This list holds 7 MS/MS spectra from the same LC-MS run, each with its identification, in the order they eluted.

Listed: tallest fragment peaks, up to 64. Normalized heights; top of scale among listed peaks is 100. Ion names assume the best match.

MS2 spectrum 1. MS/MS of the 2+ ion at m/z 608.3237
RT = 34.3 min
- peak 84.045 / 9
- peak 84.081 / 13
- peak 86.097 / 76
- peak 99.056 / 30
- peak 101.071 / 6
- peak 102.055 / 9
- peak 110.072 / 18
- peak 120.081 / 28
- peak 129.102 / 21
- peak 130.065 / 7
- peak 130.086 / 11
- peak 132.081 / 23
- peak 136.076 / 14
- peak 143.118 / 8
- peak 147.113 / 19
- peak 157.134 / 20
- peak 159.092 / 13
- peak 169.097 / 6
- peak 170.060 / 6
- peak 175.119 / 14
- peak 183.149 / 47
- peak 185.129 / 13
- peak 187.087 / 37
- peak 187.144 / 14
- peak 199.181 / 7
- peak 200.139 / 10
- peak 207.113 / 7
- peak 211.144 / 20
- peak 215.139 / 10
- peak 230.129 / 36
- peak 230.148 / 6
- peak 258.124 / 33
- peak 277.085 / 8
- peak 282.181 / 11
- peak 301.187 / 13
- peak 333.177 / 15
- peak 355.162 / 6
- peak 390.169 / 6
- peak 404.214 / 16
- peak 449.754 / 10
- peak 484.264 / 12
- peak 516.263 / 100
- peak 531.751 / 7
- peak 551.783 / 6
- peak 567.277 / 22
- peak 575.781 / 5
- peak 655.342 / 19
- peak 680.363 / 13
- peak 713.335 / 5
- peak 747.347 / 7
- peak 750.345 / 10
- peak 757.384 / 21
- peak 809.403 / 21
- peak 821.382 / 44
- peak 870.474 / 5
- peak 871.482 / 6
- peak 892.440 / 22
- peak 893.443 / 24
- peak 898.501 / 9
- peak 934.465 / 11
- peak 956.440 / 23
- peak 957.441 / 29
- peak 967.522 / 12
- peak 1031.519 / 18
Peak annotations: 84.045 = Imm-E-H2O | 86.097 = Imm-L/I | 102.055 = Imm-E | 157.134 = a2+ | 175.119 = y1+ | 185.129 = b2+ | 282.181 = b3+ | 484.264 = y9-CH4SO++ | 516.263 = y9++ | 551.783 = y10++ | 750.345 = y6+ | 757.384 = y7-CH4SO+ | 821.382 = y7+ | 870.474 = y8-CH4SO+ | 934.465 = y8+ | 967.522 = y9-CH4SO+ | 1031.519 = y9+
Sequences that fit:
1) IAPIAM(+15.99)EEGLR - secure, 99%
Bond coverage: 6 of 10
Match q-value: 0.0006
Measured neutral mass: 1214.633 Da
Cleavage: one end was not made by the enzyme

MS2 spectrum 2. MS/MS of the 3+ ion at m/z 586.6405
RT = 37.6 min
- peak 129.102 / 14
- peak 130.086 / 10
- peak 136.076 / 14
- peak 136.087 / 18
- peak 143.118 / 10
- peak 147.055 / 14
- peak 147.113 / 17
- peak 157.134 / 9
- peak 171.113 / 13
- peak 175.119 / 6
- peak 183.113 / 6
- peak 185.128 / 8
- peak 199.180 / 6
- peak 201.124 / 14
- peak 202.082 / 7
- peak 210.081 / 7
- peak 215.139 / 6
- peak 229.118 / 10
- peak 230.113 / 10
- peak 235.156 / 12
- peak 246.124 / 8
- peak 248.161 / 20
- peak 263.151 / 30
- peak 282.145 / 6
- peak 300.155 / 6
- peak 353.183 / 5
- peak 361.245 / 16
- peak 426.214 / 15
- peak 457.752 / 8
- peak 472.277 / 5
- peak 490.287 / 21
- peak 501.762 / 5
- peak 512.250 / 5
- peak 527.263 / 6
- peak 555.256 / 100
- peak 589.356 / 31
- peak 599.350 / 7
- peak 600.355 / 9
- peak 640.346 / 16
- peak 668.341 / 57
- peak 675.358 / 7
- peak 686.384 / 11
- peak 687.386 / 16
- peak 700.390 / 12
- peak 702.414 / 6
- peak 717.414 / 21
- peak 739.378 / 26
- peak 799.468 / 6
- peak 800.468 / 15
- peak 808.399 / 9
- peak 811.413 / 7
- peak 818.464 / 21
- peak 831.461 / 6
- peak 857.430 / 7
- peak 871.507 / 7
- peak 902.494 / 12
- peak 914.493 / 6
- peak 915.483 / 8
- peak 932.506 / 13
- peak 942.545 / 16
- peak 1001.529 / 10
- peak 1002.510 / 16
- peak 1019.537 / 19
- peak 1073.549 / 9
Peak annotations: 129.102 = y1-H2O+ | 130.086 = y1-NH3+ | 136.076 = Imm-Y | 136.087 = a1+ | 147.113 = y1+ | 157.134 = int. IA-CO | 185.128 = int. IA | 201.124 = int. VE-CO | 202.082 = int. SN | 215.139 = int. LT | 229.118 = int. VE | 230.113 = int. TQ | 235.156 = a2+ | 248.161 = y2+ | 263.151 = b2+ | 361.245 = y3+ | 426.214 = b3+ | 457.752 = y8-H2O++ | 472.277 = y4-H2O+ | 490.287 = y4+ | 501.762 = y9-NH3++ | 512.250 = b9-H2O++ | 527.263 = a4+ | 555.256 = b4+ | 589.356 = y5+ | 640.346 = a5+ | 668.341 = b5+ | 700.390 = y6-NH3+ | 717.414 = y6+ | 739.378 = b6+ | 808.399 = b7-H2O+ | 818.464 = y7+ | 914.493 = y8-H2O+ | 915.483 = y8-NH3+ | 932.506 = y8+ | 1001.529 = y9-H2O+ | 1002.510 = y9-NH3+ | 1019.537 = y9+ | 1073.549 = y10-NH3+
Sequences that fit:
1) (+26.02)-HVYEIASNTQVELTK - probable, 85%
Bond coverage: 13 of 14
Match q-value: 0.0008
Measured neutral mass: 1756.900 Da

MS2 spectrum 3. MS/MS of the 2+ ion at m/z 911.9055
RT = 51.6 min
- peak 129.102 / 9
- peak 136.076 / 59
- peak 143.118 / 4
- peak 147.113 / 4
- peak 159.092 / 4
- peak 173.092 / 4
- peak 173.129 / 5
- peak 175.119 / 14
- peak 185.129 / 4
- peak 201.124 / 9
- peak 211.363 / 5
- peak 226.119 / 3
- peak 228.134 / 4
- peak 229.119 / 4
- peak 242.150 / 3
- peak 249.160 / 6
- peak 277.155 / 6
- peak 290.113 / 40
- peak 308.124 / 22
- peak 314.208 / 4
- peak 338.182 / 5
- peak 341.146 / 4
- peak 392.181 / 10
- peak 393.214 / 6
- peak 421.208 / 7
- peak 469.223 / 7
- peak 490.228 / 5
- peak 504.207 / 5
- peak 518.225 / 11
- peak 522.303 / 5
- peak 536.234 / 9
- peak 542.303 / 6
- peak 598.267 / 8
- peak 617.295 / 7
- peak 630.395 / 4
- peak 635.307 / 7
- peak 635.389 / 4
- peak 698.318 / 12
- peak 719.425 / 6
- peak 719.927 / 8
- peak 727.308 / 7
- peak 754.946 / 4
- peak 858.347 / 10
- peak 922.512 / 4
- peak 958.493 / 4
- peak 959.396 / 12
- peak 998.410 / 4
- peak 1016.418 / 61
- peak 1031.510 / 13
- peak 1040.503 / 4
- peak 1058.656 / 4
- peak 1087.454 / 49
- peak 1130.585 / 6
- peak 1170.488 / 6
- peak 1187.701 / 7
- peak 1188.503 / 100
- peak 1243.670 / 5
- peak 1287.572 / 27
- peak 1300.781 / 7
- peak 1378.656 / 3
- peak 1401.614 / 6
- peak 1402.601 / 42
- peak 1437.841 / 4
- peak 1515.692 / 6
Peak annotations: 136.076 = Imm-Y | 173.092 = int. TA | 173.129 = int. VT-CO | 175.119 = y1+ | 201.124 = int. VT | 229.119 = int. LN(+0.98) | 249.160 = int. YL-CO | 277.155 = int. YL | 290.113 = b3-H2O+ | 308.124 = b3+ | 338.182 = y2+ | 392.181 = int. YLN(+0.98) | 393.214 = a4+ | 421.208 = b4+ | 469.223 = y3+ | 518.225 = b5-H2O+ | 536.234 = b5+ | 598.267 = y4+ | 617.295 = b6-H2O+ | 635.307 = b6+ | 727.308 = y5+ | 858.347 = y6+ | 959.396 = y7+ | 998.410 = y8-H2O+ | 1016.418 = y8+ | 1087.454 = y9+ | 1170.488 = y10-H2O+ | 1188.503 = y10+ | 1287.572 = y11+ | 1402.601 = y12+ | 1515.692 = y13+
Sequences that fit:
1) GSYLN(+0.98)VTAGTMEEMYR - secure, 99%
Bond coverage: 13 of 15
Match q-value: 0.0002
Measured neutral mass: 1821.796 Da

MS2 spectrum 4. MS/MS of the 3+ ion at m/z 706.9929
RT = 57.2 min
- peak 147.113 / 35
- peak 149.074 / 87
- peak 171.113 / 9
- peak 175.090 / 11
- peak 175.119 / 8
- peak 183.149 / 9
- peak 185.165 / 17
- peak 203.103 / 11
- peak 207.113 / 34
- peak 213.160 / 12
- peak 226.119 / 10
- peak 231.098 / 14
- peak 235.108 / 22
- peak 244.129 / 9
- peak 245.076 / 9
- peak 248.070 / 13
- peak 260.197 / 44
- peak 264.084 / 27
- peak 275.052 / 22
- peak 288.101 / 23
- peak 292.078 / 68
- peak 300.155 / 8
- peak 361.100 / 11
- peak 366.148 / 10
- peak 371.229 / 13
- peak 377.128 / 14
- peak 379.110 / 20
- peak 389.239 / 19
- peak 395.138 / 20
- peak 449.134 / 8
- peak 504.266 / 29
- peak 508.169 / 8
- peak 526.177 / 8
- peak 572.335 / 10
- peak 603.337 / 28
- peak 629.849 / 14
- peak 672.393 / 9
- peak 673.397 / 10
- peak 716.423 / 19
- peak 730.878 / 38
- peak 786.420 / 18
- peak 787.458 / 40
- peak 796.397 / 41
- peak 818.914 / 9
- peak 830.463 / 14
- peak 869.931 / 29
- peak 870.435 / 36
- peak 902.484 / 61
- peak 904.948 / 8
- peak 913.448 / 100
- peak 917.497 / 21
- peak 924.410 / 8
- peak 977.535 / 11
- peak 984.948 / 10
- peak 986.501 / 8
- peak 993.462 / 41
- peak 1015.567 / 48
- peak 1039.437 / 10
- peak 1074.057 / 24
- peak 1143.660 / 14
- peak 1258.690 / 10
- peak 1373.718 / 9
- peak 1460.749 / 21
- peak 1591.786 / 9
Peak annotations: 147.113 = y1+ | 185.165 = int. LV-CO | 207.113 = int. SF-CO | 213.160 = int. LV | 235.108 = int. SF | 244.129 = int. DK | 245.076 = int. DE | 248.070 = int. C(+57.02)S | 260.197 = y2+ | 264.084 = a2+ | 292.078 = b2+ | 300.155 = int. LDA | 361.100 = b3-H2O+ | 366.148 = int. SFM | 371.229 = y3-H2O+ | 377.128 = int. C(+57.02)SF-H2O | 379.110 = b3+ | 389.239 = y3+ | 395.138 = int. C(+57.02)SF | 449.134 = int. MSDD | 504.266 = y4+ | 508.169 = b4-H2O+ | 526.177 = b4+ | 572.335 = y10++ | 603.337 = y5+ | 629.849 = y11++ | 716.423 = y6+ | 730.878 = y13++ | 787.458 = y7+ | 796.397 = y14++ | 869.931 = y15++ | 870.435 = y15++ isotope | 902.484 = y8+ | 913.448 = y16++ | 984.948 = y17-NH3++ | 993.462 = y17++ | 1015.567 = y9+ | 1143.660 = y10+ | 1258.690 = y11+ | 1373.718 = y12+ | 1460.749 = y13+ | 1591.786 = y14+
Sequences that fit:
1) MC(+57.02)SFMSDDKLDALVDELK isolated at M+2 - secure, 99%
Bond coverage: 17 of 17
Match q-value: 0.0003
Measured neutral mass: 2117.957 Da (M+2 peak)

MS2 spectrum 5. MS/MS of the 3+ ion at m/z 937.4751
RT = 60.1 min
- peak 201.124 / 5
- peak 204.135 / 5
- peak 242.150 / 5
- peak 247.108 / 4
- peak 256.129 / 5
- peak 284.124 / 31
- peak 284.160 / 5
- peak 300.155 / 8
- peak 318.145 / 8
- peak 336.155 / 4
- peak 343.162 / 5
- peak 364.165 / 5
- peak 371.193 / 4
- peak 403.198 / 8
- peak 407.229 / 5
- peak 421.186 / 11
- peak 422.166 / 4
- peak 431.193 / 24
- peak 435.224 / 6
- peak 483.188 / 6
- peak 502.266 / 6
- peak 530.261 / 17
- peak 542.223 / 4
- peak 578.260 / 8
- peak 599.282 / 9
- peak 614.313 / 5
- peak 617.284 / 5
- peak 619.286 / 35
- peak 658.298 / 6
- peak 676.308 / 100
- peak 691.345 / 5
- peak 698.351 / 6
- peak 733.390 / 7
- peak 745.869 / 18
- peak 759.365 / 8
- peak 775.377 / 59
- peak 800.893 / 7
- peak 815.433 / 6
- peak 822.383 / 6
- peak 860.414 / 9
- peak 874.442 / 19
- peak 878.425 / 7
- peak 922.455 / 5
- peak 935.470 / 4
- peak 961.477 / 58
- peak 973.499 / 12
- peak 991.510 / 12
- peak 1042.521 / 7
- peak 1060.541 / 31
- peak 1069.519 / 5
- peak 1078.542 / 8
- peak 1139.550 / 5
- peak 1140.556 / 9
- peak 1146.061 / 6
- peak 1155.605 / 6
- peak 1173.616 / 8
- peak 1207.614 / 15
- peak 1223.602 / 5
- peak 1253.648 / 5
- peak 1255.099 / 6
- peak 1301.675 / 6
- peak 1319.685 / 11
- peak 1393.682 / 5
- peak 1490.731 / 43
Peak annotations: 201.124 = int. VT | 204.135 = y2+ | 242.150 = int. IQ | 247.108 = b2-H2O+ | 256.129 = int. GPT | 284.124 = int. PGE | 318.145 = b3-H2O+ | 336.155 = b3+ | 343.162 = int. VQD | 364.165 = y3+ | 407.229 = a4+ | 421.186 = y4+ | 431.193 = int. PGEF | 435.224 = b4+ | 530.261 = int. PGEFV | 619.286 = y6+ | 658.298 = y7-H2O+ | 676.308 = y7+ | 745.869 = y15++ | 759.365 = b7-H2O+ | 775.377 = y8+ | 800.893 = y16-H2O++ | 860.414 = b8-H2O+ | 874.442 = y9+ | 878.425 = b8+ | 961.477 = y10+ | 973.499 = b9-H2O+ | 991.510 = b9+ | 1060.541 = y11+ | 1078.542 = b10+ | 1173.616 = b11-H2O+ | 1207.614 = y12+ | 1301.675 = b12-H2O+ | 1319.685 = b12+ | 1393.682 = y14+ | 1490.731 = y15+
Sequences that fit:
1) YTAVQDVTLSIQPGEFVSVVGPTGC(+57.02)GK isolated at M+1 - secure, 99%
Bond coverage: 17 of 26
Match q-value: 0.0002
Measured neutral mass: 2809.403 Da (M+1 peak)

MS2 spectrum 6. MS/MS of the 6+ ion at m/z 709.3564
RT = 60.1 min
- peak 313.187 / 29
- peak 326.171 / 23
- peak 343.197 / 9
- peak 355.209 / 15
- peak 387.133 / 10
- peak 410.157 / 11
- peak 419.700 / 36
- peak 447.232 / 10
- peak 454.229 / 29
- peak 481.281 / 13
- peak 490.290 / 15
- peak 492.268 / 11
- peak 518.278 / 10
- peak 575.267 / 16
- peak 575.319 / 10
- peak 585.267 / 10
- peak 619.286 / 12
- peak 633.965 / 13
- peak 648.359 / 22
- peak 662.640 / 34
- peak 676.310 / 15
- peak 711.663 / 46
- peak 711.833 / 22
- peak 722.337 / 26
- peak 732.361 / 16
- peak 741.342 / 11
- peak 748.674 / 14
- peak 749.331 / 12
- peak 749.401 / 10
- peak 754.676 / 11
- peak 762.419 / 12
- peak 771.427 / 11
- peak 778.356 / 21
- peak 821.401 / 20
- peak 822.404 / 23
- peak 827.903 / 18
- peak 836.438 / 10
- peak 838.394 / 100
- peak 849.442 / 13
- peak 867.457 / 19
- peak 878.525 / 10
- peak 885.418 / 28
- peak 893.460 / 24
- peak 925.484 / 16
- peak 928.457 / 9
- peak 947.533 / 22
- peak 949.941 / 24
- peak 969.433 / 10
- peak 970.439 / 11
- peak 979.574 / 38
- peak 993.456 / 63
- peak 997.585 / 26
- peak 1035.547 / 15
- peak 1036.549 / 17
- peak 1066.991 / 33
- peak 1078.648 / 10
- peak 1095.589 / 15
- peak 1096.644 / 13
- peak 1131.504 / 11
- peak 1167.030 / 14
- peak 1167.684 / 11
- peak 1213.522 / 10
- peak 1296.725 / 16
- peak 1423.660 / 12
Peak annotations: 313.187 = b3+ | 355.209 = y3+ | 410.157 = int. MMF | 447.232 = y9++ | 492.268 = y4+ | 575.267 = b5+ | 648.359 = y6+ | 662.640 = y20+++ | 711.663 = y21+++ | 722.337 = b6+ | 749.401 = y7+ | 754.676 = y22+++ | 778.356 = y23+++ | 821.401 = b7+ | 822.404 = b7+ isotope | 827.903 = y17++ | 836.438 = y8+ | 885.418 = y18++ | 893.460 = y9+ | 949.941 = y19++ | 993.456 = y20++ | 1066.991 = y21++ | 1131.504 = y22++ | 1167.030 = y23++
Sequences that fit:
1) IAQMMFVPVLRPVFSTVAEFSEDSERGAGGFGSTGVHHAK isolated at M+2 - probable, 90%
Bond coverage: 17 of 39
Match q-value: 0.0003
Measured neutral mass: 4250.095 Da (M+2 peak)

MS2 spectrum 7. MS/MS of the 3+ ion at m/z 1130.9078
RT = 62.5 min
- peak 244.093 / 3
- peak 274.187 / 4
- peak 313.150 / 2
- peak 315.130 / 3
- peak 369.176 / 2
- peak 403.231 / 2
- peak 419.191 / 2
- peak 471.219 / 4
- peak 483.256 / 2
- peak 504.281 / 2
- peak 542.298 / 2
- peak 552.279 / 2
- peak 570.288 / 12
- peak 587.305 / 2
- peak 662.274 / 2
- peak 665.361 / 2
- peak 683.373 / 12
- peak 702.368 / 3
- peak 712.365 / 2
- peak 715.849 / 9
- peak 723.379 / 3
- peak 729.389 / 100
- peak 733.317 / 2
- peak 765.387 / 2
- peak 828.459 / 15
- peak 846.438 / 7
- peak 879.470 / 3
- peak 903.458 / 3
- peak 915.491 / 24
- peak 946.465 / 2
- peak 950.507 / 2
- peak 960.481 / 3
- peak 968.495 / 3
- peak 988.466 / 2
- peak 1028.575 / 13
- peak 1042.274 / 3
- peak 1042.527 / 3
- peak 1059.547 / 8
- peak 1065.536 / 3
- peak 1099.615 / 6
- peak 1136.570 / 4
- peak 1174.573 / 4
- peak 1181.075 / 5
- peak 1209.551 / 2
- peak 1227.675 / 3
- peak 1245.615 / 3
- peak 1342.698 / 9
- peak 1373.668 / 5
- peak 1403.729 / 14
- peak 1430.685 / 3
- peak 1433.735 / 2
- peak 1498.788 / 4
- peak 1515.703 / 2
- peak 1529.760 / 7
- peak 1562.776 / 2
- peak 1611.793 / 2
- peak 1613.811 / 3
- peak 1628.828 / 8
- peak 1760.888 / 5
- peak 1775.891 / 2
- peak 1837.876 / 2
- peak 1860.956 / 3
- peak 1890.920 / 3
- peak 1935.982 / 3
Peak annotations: 244.093 = int. DQ | 274.187 = y2+ | 313.150 = b4+ | 315.130 = int. DAQ | 403.231 = y3+ | 419.191 = int. VFDG | 471.219 = b6+ | 483.256 = int. PGASAV | 504.281 = y4+ | 552.279 = b7-H2O+ | 570.288 = b7+ | 665.361 = b8-H2O+ | 683.373 = b8+ | 712.365 = y6-NH3+ | 729.389 = y6+ | 828.459 = y7+ | 846.438 = b9+ | 903.458 = b10+ | 915.491 = y8+ | 960.481 = b11+ | 1028.575 = y9+ | 1059.547 = b12+ | 1099.615 = y10+ | 1174.573 = b13+ | 1227.675 = y11+ | 1245.615 = b14+ | 1342.698 = y12+ | 1373.668 = b15+ | 1430.685 = b16+ | 1498.788 = y14+ | 1529.760 = b17+ | 1611.793 = b18-NH3+ | 1613.811 = y15+ | 1628.828 = b18+ | 1760.888 = y16+ | 1775.891 = b19+ | 1890.920 = b20+
Sequences that fit:
1) SPGASAVIYGGVDAQGVVFDGVDQALSVPQTEVR isolated at M+2 - secure, 98%
Bond coverage: 26 of 33
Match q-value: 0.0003
Measured neutral mass: 3389.702 Da (M+2 peak)

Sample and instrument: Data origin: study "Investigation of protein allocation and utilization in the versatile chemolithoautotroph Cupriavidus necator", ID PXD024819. Species of origin: Cupriavidus necator H16. Experimental condition: strain: H16 (DSM 428); genome: GCA_000009285.2; material: whole cells; setting: chemostat steady state; medium: minimal medium, ammonium limitation (fructose carbon source); dilution rate: 0.20 per hour. Enzyme: trypsin. Which instrument and fragmentation? Q Exactive HF and HCD.